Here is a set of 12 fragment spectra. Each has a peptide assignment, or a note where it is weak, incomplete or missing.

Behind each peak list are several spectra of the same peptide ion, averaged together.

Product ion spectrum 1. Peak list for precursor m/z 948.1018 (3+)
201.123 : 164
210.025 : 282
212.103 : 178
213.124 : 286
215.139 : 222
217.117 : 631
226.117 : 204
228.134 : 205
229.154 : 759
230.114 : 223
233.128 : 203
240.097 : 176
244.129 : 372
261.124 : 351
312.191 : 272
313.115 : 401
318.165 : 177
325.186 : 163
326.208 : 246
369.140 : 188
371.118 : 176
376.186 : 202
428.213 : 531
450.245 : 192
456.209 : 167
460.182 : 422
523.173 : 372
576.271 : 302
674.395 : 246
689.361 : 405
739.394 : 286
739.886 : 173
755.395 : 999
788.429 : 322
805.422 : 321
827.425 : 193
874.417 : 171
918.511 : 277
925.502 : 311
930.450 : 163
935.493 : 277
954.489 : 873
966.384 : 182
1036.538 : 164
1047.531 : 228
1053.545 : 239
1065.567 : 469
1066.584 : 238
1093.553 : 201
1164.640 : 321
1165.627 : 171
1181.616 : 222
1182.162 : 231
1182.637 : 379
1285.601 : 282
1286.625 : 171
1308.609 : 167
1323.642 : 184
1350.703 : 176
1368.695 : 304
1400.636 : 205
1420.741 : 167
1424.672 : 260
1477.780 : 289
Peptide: E[Glu->pyro-Glu]QEVYM[Oxidation]GEIPLMTDN[Deamidated]GTFVINGTER
Match probability: 0.65
Competing matches: E[Glu->pyro-Glu]QEVYMGEIPLM[Oxidation]TDN[Deamidated]GTFVINGTER (0.25)
Positional isomers that this scan does not fully resolve.
Labelled peaks, taking the likeliest candidate: a(2) (212.103), b(2) (240.097), b(3) (369.140), y(5) (576.271), y(6) (689.361), y(7) (788.429), y(16)-H2O²⁺ (874.417), y(8) (935.493), y(9) (1036.538), y(10) (1093.553), y(12) (1323.642), b(12)-H2O (1400.636), y(13) (1424.672)

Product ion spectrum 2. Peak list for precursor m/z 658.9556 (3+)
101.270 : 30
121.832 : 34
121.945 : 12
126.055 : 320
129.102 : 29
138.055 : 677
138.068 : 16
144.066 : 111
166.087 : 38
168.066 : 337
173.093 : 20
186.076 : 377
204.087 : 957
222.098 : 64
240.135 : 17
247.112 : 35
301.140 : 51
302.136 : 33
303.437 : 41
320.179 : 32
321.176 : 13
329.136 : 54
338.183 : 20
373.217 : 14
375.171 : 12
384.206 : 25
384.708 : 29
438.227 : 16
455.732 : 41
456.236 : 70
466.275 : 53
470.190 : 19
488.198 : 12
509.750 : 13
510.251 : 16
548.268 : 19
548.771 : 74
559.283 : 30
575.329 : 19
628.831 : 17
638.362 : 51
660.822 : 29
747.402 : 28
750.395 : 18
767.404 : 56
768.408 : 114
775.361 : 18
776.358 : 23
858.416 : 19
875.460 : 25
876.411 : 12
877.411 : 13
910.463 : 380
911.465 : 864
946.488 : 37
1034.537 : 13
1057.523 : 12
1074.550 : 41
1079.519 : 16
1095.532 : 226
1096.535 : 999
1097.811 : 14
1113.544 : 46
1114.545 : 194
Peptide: E[Glu->pyro-Glu]KDDPQN[Deamidated]STTTDTGETPR
Match probability: 0.90
Calculated monoisotopic mass: 1973.8450 Da
Labelled peaks: b(2) (240.135), y(3) (373.217), b(4) (470.190), y(5) (559.283), y(7) (775.361), y(8) (876.411), y(8) M+1 (877.411)

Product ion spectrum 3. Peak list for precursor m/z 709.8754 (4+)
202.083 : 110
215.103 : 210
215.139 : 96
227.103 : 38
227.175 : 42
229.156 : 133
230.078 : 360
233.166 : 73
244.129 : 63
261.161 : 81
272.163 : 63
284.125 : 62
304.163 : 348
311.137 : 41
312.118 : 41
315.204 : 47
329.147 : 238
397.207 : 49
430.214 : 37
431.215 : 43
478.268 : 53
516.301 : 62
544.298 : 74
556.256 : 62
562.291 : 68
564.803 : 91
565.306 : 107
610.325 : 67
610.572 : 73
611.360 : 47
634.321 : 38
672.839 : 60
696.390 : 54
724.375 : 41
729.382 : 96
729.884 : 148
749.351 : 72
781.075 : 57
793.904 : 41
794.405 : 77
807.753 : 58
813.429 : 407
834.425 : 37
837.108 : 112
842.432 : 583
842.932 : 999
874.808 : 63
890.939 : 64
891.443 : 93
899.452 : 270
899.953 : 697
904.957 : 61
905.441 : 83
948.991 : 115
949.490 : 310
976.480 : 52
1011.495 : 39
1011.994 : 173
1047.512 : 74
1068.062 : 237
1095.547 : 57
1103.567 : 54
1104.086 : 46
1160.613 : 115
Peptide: DVLAPGIGEIIGGSQREERLDVLDER
Match probability: 0.90
Calculated monoisotopic mass: 2835.4726 Da
Labelled peaks: internal-GGS (202.083), b(2) (215.103), y(2) (304.163), b(5)-H2O (478.268), y(19)³⁺ (724.375), y(21)³⁺ (781.075), y(22)³⁺ (813.429), y(23)³⁺ (837.108), y(7)-NH3 (842.432), y(24)³⁺ (874.808)

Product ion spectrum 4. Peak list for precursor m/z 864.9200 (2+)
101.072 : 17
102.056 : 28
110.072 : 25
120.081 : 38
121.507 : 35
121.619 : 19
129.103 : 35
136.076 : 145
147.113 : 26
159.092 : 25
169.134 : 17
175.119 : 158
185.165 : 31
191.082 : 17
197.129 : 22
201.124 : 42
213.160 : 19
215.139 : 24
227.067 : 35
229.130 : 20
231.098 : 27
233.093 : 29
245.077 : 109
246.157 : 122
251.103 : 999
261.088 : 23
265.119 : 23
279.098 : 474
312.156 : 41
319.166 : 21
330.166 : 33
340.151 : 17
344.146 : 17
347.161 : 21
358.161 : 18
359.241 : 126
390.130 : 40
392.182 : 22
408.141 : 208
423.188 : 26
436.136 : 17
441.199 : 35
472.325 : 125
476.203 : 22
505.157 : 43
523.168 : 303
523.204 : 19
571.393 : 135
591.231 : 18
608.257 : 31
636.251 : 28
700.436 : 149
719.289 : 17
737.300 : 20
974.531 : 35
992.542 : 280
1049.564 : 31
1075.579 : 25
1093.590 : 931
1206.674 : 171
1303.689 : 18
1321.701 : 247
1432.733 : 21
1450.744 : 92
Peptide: DYEDITEYEVLLAR
Match probability: 0.99
Calculated monoisotopic mass: 1727.8254 Da
Labelled peaks: immonium E (102.056), immonium Y (136.076), y(1) (175.119), internal-VL-CO (185.165), internal-IT-H2O (197.129), internal-VL (213.160), internal-IT (215.139), internal-ED-H2O (227.067), y(2)-NH3 (229.130), internal-TE (231.098), internal-ED (245.077), y(2) (246.157), a(2) (251.103), b(2)-H2O (261.088), b(2) (279.098), internal-DIT-H2O (312.156), internal-DIT (330.166), internal-EDI-H2O (340.151), internal-EDI (358.161), y(3) (359.241), b(3)-H2O (390.130), internal-YEV (392.182), b(3) (408.141), y(4) (472.325), b(4)-H2O (505.157), b(4) (523.168), internal-TEYE (523.204), y(5) (571.393), a(5) (608.257), b(5) (636.251), y(6) (700.436), b(6)-H2O (719.289), b(6) (737.300), y(8)-H2O (974.531), y(8) (992.542), y(9)-H2O (1075.579), y(9) (1093.590), y(10) (1206.674), y(11)-H2O (1303.689), y(11) (1321.701), y(12)-H2O (1432.733), y(12) (1450.744)

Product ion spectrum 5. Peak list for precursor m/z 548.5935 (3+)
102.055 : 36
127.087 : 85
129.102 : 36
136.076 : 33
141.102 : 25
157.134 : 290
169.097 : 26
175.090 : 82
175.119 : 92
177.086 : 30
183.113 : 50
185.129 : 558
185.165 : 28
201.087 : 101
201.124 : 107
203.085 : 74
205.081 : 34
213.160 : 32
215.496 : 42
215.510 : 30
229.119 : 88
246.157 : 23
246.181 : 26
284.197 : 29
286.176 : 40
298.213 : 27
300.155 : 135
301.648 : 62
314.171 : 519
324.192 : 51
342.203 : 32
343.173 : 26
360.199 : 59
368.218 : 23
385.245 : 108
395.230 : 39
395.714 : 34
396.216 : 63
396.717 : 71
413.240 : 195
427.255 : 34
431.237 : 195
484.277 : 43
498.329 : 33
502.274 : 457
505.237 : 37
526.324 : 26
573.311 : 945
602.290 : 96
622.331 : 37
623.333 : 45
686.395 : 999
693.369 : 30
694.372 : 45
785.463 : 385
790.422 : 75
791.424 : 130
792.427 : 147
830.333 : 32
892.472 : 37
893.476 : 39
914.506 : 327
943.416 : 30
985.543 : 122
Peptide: EAFHETDLVPGEGSR
Match probability: 0.90
Calculated monoisotopic mass: 1642.7587 Da
Labelled peaks: a(1) (102.055), y(1) (175.119), b(2) (201.087), y(6)²⁺ (301.648), y(5) (505.237), y(6) (602.290), b(7) (830.333), b(8) (943.416)

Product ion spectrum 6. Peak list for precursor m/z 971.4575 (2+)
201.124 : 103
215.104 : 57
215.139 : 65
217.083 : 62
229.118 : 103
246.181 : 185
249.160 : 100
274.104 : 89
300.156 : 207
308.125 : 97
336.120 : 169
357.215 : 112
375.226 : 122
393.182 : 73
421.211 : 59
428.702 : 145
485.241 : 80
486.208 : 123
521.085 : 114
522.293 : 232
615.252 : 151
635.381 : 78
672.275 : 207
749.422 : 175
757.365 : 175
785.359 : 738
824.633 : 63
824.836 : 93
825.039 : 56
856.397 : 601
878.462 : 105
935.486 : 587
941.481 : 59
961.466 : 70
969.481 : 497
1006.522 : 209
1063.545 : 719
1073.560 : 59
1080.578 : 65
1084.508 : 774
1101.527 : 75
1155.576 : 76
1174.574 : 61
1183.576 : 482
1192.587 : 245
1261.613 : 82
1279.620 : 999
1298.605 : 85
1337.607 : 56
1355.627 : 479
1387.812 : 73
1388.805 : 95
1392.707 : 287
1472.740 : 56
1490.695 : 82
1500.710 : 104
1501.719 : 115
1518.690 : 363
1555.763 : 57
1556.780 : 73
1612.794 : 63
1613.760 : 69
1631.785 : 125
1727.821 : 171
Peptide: DVN[Deamidated]GYISEGAGENLFEVK
Match probability: 0.99
Calculated monoisotopic mass: 1940.9004 Da
Labelled peaks: b(2) (215.104), y(2) (246.181), internal-SEG (274.104), internal-N[Deamidated]GY (336.120), y(3)-H2O (357.215), y(3) (375.226), internal-GYIS (421.211), y(4) (522.293), y(5) (635.381), y(6) (749.422), y(7) (878.462), y(8) (935.486), y(9) (1006.522), y(10) (1063.545), y(11)-H2O (1174.574), y(11) (1192.587), y(12)-H2O (1261.613), y(12) (1279.620), y(13) (1392.707), y(14) (1555.763), y(14) M+1 (1556.780), y(15) (1612.794), y(16) (1727.821)

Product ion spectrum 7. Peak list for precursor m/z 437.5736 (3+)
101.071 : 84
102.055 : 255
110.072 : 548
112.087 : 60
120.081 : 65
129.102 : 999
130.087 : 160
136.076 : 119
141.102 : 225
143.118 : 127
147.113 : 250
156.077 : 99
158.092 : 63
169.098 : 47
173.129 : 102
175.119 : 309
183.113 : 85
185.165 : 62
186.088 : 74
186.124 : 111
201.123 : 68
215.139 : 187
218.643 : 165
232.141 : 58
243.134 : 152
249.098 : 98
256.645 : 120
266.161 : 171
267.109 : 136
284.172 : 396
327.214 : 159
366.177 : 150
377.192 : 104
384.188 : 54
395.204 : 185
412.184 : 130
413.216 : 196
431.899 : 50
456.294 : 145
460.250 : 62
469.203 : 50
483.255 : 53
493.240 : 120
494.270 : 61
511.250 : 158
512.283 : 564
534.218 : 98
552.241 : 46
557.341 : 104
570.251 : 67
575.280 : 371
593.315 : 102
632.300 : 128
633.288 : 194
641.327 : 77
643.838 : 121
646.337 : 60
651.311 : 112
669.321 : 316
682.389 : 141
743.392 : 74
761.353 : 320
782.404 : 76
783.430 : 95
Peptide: ENGKVTGIVEHK
Match probability: 0.99
Calculated monoisotopic mass: 1309.6990 Da
Labelled peaks: a(1) (102.055), immonium H (110.072), y(1)-H2O (129.102), y(1)-NH3 (130.087), y(1) (147.113), y(4)²⁺ (256.645), y(2)-H2O (266.161), y(2) (284.172), internal-VEH (366.177), y(3)-H2O (395.204), b(4)-NH3 (412.184), y(3) (413.216), p-NH3³⁺ (431.899), y(4)-H2O (494.270), b(5)-NH3 (511.250), y(4) (512.283), b(7)-NH3 (669.321), y(6) (682.389), b(8)-NH3 (782.404), y(7) (783.430)

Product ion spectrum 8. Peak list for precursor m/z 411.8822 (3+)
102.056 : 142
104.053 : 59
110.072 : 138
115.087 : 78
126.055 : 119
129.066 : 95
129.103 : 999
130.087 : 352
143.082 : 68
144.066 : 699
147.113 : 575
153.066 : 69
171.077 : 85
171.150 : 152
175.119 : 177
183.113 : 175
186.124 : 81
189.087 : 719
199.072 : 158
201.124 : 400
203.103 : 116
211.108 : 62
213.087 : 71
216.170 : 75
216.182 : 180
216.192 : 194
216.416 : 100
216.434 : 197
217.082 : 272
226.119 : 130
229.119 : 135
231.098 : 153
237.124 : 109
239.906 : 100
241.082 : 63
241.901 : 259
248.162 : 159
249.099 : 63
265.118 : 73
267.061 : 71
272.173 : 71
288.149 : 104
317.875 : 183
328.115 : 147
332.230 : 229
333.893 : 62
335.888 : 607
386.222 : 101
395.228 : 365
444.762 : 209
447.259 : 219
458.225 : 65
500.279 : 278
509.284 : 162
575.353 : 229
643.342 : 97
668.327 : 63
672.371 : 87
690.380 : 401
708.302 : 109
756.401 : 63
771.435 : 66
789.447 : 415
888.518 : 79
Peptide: DTEVVDKDGKK
Match probability: 0.99
Calculated monoisotopic mass: 1232.6248 Da
Labelled peaks: immonium E (102.056), y(1)-H2O (129.103), y(1)-NH3 (130.087), y(1) (147.113), internal-GK (186.124), a(2) (189.087), b(2)-H2O (199.072), internal-EV-CO (201.124), internal-TE-CO (203.103), internal-EV-H2O (211.108), internal-TE-H2O (213.087), b(2) (217.082), internal-EV (229.119), internal-TE (231.098), b(3)-H2O (328.115), y(3) (332.230), y(7)-H2O²⁺ (386.222), y(7)²⁺ (395.228), y(8)²⁺ (444.762), y(4) (447.259), internal-VDKD (458.225), y(9)-H2O²⁺ (500.279), y(9)²⁺ (509.284), y(5) (575.353), y(6)-H2O (672.371), y(6) (690.380), y(7)-H2O (771.435), y(7) (789.447), y(8) (888.518)

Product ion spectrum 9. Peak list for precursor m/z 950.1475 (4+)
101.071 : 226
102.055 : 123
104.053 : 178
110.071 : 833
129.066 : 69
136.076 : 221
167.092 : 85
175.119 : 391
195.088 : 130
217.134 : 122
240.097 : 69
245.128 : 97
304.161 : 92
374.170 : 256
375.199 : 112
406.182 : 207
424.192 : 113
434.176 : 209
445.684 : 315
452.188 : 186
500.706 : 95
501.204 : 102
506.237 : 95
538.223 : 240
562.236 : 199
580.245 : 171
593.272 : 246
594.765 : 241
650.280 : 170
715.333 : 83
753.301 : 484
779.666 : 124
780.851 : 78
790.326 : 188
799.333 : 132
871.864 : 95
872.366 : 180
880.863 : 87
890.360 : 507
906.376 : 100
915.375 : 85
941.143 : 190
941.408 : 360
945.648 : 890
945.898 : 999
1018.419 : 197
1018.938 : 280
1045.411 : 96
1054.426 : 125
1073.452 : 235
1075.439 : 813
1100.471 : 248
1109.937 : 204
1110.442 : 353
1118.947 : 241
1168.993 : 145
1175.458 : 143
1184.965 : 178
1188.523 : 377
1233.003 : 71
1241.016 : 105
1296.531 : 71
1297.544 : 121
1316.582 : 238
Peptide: EQGHQGN[Deamidated]TTETGGYHYSMEEMLQLGQHC[Carbamidomethyl]SMAER
Match probability: 0.99
Calculated monoisotopic mass: 3796.5610 Da
Labelled peaks: immonium Q (101.071), a(1) (102.055), immonium M (104.053), immonium H (110.071), immonium Y (136.076), internal-GH-CO (167.092), y(1) (175.119), internal-GH (195.088), internal-ML-CO (217.134), b(2)-H2O (240.097), internal-ML (245.128), y(2) (304.161), internal-EML (374.170), y(3) (375.199), a(4) (424.192), b(4)-H2O (434.176), y(7)²⁺ (445.684), b(4) (452.188), y(8)-H2O²⁺ (500.706), y(8)-NH3²⁺ (501.204), y(4) (506.237), y(9)²⁺ (538.223), b(5)-H2O (562.236), b(5) (580.245), y(5) (593.272), y(10)²⁺ (594.765), y(11)-NH3²⁺ (650.280), y(12)²⁺ (715.333), y(6) (753.301), y(19)³⁺ (779.666), y(13)²⁺ (780.851), y(7) (890.360), p-H2O⁴⁺ (945.648), p-NH3⁴⁺ (945.898), y(8) (1018.419), y(17)²⁺ (1018.938), y(27)³⁺ (1054.426), y(28)³⁺ (1073.452), y(9) (1075.439), y(18)²⁺ (1100.471), b(20)-H2O²⁺ (1110.442), y(19)²⁺ (1168.993), b(21)²⁺ (1184.965), y(10) (1188.523), b(23)-H2O²⁺ (1296.531), y(11) (1316.582)

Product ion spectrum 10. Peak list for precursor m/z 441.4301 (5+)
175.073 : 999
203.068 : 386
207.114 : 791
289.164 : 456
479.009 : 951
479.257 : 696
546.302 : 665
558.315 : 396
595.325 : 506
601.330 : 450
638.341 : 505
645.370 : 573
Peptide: DSAQEAGHHVVDKAIVKENR
Match probability: 0.90
Calculated monoisotopic mass: 2202.1141 Da
Labelled peaks: a(2) (175.073), b(2) (203.068), y(2) (289.164), y(4) (546.302), y(15)³⁺ (558.315), y(16)³⁺ (601.330), y(5) (645.370)

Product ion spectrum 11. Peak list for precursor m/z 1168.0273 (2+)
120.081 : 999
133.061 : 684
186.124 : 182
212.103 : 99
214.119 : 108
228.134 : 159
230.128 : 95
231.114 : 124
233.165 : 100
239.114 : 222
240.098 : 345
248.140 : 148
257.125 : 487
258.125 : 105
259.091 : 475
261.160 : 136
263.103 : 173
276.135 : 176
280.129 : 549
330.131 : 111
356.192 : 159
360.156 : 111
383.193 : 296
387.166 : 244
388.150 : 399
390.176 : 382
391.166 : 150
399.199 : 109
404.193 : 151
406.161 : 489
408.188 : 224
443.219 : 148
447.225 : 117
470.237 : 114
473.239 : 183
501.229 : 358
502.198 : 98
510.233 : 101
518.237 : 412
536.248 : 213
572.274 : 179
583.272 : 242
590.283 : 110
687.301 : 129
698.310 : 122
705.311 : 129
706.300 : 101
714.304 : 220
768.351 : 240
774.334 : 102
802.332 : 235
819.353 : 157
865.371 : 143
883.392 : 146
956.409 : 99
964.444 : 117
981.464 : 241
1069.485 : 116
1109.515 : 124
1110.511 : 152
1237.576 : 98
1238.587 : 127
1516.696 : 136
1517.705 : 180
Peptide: EEFLADNPGIDAENANVQQFN
Match probability: 0.90
Calculated monoisotopic mass: 2334.0400 Da
Labelled peaks: immonium F (120.081), y(1) (133.061), internal-NV-CO (186.124), internal-NP (212.103), internal-NV (214.119), internal-VQ (228.134), internal-FL-CO (233.165), internal-QF-CO (248.140), internal-QQ (257.125), internal-QQ M+1 (258.125), b(2) (259.091), internal-FL (261.160), y(2)-NH3 (263.103), internal-QF (276.135), y(2) (280.129), internal-VQQ (356.192), internal-PGID (383.193), b(3)-H2O (388.150), y(3)-H2O (390.176), y(3)-NH3 (391.166), internal-NANV (399.199), internal-QQF (404.193), b(3) (406.161), y(3) (408.188), internal-FLAD (447.225), internal-NVQQ (470.237), y(4)-H2O (518.237), y(4) (536.248), b(5)-H2O (572.274), internal-PGIDAE (583.272), b(5) (590.283), b(6)-H2O (687.301), b(6) (705.311), b(7)-NH3 (802.332), b(7) (819.353), b(9)-NH3 (956.409), b(10)-NH3 (1069.485), y(14) (1516.696), y(14) M+1 (1517.705)

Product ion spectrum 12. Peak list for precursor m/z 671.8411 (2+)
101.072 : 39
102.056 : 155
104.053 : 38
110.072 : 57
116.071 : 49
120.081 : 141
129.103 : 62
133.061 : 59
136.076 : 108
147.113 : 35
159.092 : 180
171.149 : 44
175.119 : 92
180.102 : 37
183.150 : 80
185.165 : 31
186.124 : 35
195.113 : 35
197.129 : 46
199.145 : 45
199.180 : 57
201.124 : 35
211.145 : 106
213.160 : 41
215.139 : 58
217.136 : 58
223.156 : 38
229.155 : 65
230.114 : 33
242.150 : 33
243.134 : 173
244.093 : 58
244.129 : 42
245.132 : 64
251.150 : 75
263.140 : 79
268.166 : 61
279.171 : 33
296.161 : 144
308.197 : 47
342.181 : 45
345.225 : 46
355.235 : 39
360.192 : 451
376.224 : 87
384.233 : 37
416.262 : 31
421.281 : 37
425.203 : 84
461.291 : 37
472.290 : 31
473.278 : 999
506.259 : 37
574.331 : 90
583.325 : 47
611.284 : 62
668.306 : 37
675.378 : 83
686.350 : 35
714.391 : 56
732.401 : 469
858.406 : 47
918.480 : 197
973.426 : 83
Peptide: E[Glu->pyro-Glu]ALEWGTTGAGLR
Match probability: 0.99
Calculated monoisotopic mass: 1341.6677 Da
Labelled peaks: immonium E (102.056), immonium W (159.092), y(1) (175.119), internal-LE-CO (215.139), internal-TGA (230.114), internal-AGL (242.150), internal-LE (243.134), a(3) (268.166), b(3) (296.161), y(3) (345.225), y(4) (416.262), b(4) (425.203), y(6) (574.331), b(5) (611.284), b(6) (668.306), y(7) (675.378), y(8)-H2O (714.391), y(8) (732.401), y(9) (918.480)

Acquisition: Taxonomy: Escherichia coli. Fragmentation | HCD.